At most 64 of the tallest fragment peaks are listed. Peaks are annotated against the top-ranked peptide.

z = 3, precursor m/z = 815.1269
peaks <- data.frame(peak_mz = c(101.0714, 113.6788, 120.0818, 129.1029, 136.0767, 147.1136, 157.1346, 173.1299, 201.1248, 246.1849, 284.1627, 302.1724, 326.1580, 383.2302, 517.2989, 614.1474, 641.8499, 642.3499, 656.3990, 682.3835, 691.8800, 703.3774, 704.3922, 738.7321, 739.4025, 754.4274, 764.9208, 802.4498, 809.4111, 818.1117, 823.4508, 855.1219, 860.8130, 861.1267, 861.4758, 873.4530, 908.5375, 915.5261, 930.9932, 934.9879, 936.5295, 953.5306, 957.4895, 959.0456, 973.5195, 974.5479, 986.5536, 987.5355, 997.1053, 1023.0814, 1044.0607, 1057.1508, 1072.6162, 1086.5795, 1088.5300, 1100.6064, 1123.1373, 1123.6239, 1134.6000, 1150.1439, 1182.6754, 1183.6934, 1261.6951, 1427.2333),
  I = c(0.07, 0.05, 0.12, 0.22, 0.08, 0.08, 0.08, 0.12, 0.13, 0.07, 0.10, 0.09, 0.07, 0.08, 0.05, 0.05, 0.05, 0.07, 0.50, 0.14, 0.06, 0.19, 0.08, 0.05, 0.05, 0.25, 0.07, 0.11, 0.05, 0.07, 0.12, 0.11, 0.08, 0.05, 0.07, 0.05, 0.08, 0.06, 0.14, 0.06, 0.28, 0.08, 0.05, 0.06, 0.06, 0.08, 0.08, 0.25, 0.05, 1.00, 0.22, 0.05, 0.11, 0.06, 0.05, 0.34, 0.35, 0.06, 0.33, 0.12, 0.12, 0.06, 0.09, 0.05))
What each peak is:
703.38,y7+
802.45,y8+
915.53,y9+
986.55,y10+
1182.68,y12+
754.43,y15++
823.45,b7+
936.53,b8+
517.30,b9++
1261.70,b11+
764.92,b14++
120.08,b2-NH3++
908.54,a8+
101.07,Q immonium
Possible sequences:
- VRLDPNQLPPMPVALVGTLAEGR | fairly high, 90%
PTMs: none
Theoretical neutral mass: 2442.3417 Da
From protein: Flavin reductase family protein (C3Y92_15265, A0A4P6HMQ8)
Residues: 4-26
Observed mass: 2442.359 Da
Residues whose order the peaks leave open: V1-Q7, P10-M11, P12-V13, G17-R23

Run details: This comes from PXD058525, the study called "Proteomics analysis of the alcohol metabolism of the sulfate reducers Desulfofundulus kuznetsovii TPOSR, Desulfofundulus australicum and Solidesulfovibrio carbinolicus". Mid-exponential cells pelleted, sonicated, reduced (DTT), urea-denatured, acrylamide-alkylated, protein aggregation capture on magnetic beads, on-bead trypsin digestion, C8 cleanup; label-free nLC-MS/MS on Orbitrap Exploris 480. Recorded for this sample: material: cells; genotype: wild type; treatment: electron donor: ethanol; dose: 20 mM; medium: sulfate basal medium with cobalt and vitamin B12; time: mid-exponential phase. Proteins were digested with trypsin. MS2 spectra: HCD, acquired on Orbitrap Exploris 480.